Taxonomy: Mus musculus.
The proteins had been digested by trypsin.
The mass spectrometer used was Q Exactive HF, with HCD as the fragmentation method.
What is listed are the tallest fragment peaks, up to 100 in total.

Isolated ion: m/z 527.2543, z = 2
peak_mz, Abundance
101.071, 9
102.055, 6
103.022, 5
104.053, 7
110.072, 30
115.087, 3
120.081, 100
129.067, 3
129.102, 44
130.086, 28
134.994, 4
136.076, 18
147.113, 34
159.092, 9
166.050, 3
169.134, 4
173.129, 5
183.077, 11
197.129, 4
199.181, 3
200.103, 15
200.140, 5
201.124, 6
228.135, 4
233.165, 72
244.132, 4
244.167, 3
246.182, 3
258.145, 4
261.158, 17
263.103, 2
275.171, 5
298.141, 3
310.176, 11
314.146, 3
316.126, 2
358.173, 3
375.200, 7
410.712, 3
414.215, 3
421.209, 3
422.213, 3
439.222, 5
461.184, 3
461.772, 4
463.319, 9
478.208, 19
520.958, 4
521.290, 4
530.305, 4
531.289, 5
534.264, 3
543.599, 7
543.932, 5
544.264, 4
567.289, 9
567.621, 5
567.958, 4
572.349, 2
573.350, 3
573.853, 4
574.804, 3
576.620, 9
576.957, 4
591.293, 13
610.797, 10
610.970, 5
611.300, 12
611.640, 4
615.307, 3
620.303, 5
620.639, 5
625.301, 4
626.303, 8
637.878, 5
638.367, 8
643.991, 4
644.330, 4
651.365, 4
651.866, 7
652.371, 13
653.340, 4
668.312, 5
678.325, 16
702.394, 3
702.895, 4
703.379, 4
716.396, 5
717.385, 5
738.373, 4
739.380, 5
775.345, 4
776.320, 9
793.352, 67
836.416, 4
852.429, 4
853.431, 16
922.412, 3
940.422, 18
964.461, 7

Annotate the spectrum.
120.081	immonium F
233.165	a2
793.352	b7
129.102	y1-H2O
147.113	y1
130.086	y1-NH3
478.208	y4
940.422	y8
261.158	b2
678.325	y6
591.293	y5
776.320	b7-NH3
375.200	y3
201.124	int SI
173.129	int SI-CO
244.132	y2-NH3
775.345	b7-H2O
461.184	y4-NH3
922.412	y8-H2O
358.173	b3-H2O
263.103	int FD

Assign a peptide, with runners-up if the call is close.
LFDSICNNK
Match confidence: near certain

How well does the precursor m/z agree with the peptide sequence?
We calculate m/z 527.2553, so the error is -1.9 ppm.

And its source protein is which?
Guanine nucleotide-binding protein G(i) subunit alpha-3 (Gnai3, Q9DC51), residues 249 to 257; number of other genes with the same peptide: 3.

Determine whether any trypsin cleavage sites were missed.
It has none.